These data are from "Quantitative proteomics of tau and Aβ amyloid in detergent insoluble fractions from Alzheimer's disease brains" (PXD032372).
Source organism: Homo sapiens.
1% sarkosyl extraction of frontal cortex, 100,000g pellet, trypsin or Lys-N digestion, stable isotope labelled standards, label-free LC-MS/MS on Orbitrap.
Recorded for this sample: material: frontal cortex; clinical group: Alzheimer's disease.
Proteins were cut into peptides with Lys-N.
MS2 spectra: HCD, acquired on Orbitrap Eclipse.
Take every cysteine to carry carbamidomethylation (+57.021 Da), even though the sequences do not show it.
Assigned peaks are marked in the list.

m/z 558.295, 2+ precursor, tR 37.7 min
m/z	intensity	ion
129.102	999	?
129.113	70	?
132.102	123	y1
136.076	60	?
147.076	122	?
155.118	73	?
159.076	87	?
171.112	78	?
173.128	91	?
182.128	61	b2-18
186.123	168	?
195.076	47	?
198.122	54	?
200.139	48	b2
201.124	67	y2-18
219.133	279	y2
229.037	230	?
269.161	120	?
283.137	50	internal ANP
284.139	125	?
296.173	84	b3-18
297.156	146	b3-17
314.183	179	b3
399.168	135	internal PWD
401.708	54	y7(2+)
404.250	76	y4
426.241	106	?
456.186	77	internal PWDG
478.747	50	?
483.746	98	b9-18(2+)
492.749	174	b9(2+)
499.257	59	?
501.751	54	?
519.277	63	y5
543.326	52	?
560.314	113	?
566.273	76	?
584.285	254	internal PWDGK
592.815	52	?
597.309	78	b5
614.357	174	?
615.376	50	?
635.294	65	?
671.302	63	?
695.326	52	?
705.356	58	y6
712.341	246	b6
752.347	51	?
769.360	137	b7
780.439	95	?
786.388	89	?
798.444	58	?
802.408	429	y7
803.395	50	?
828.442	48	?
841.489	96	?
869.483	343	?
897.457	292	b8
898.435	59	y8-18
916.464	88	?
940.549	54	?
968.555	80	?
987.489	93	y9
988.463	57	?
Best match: KANPWDGKSL (secure, 99%)
PTMs: none | Chemical formula: C50H78N14O15 | Theoretical neutral mass: 1114.5771 Da | From protein: Aflatoxin B1 aldehyde reductase member 2 (AKR7A2, O43488) | Species: Homo sapiens | Measured neutral mass: 1114.575 Da